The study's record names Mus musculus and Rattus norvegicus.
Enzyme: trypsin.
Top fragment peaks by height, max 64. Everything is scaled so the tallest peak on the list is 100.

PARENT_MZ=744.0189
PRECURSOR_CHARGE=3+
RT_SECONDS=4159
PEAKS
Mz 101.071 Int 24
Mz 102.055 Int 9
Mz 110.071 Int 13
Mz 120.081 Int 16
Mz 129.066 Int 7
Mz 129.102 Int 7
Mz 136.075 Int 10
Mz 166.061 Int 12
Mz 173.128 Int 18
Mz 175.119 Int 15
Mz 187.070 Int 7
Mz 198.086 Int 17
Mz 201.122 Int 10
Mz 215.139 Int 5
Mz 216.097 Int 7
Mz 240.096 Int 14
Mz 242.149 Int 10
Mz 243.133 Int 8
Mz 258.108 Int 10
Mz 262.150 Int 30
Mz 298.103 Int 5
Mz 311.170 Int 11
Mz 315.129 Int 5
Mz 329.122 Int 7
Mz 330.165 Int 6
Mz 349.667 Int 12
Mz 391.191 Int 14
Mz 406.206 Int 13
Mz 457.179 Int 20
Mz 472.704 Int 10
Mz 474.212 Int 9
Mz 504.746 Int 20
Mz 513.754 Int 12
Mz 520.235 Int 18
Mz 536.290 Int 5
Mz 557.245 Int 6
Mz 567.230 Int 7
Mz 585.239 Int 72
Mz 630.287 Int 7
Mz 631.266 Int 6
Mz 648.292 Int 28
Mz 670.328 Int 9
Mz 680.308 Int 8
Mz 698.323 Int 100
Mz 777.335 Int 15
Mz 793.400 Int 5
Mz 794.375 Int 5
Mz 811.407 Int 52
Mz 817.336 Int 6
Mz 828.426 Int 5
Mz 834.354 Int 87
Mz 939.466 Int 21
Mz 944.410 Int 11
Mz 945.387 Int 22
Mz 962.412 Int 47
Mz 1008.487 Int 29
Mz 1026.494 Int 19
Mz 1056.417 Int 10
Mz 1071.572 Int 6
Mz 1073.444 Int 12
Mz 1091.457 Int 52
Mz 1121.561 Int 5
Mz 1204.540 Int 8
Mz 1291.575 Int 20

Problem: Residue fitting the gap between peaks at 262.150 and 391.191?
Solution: The gap comes to 129.041. The residue that fits is glutamate (E), residue mass 129.043.

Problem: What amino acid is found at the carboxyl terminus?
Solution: Arginine, symbol R.

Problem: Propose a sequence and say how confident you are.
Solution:
1. [Formyl]-HYQQLLQSLEQGEQEESR: highly likely, 85%
2. other: less likely, 15%

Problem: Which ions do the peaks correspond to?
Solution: 101.071 is imm(Q) | 102.055 is imm(E) | 110.071 is imm(H) | 136.075 is imm(Y) | 166.061 is b1 | 173.128 is int. SL-CO | 175.119 is y1 | 187.070 is int. GE | 198.086 is int. QS-H2O | 201.122 is int. SL | 215.139 is int. LE-CO | 216.097 is int. QS | 240.096 is int. EQ-H2O | 242.149 is int. QL | 243.133 is int. LE | 258.108 is int. EQ | 262.150 is y2 | 315.129 is int. EQG | 329.122 is b2 | 330.165 is int. SLE | 349.667 is b5^2 | 391.191 is y3 | 406.206 is b6^2 | 457.179 is b3 | 472.704 is y8-H2O^2 | 504.746 is b8-H2O^2 | 513.754 is b8^2 | 520.235 is y4 | 557.245 is a4 | 567.230 is b4-H2O | 585.239 is b4 | 630.287 is y5-H2O | 631.266 is y5-NH3 | 648.292 is y5 | 670.328 is a5 | 680.308 is b5-H2O | 698.323 is b5 | 777.335 is y6 | 793.400 is b6-H2O | 794.375 is b6-NH3 | 811.407 is b6 | 817.336 is y7-NH3 | 834.354 is y7 | 939.466 is b7 | 944.410 is y8-H2O | 945.387 is y8-NH3 | 962.412 is y8 | 1008.487 is b8-H2O | 1026.494 is b8 | 1073.444 is y9-H2O | 1091.457 is y9 | 1121.561 is b9-H2O | 1204.540 is y10 | 1291.575 is y11

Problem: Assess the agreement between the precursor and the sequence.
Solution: The error is +2.3 ppm, given a calculated m/z of 744.0172.

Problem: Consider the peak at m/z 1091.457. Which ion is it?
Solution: Identity of m/z 1091.457: y9 - the last 9 residues (EQGEQEESR), charge 1+.

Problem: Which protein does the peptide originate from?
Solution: Plectin (Plec, Q9QXS1, Mus musculus), residues 1109 to 1126; number of other genes with the same peptide: 2.

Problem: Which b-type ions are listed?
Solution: b1, b2, b3, b4, b5, b6, b7 and b8.